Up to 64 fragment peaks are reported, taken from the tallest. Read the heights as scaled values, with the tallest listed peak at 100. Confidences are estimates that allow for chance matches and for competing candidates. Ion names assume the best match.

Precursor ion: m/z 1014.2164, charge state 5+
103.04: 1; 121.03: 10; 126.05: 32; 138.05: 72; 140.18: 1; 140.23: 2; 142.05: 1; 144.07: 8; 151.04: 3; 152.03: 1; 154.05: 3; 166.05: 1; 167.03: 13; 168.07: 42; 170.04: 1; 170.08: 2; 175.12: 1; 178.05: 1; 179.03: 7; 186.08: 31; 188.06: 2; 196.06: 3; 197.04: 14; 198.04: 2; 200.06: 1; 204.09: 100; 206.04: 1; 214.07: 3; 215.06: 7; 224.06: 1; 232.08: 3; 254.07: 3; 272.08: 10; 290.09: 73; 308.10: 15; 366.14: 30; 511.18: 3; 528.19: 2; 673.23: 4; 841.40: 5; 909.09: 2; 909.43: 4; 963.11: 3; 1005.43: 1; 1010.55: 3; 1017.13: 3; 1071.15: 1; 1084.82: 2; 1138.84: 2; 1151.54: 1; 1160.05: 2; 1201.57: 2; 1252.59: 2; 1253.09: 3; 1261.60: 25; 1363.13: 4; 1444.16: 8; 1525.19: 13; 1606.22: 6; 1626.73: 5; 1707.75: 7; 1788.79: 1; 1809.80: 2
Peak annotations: no assignments
Possible sequences: unidentified

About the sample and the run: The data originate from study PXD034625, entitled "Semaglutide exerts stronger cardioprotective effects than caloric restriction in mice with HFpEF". Taxonomy: Mus musculus. The sample: material: blood plasma. Digestion enzyme: trypsin. Acquired with HCD fragmentation.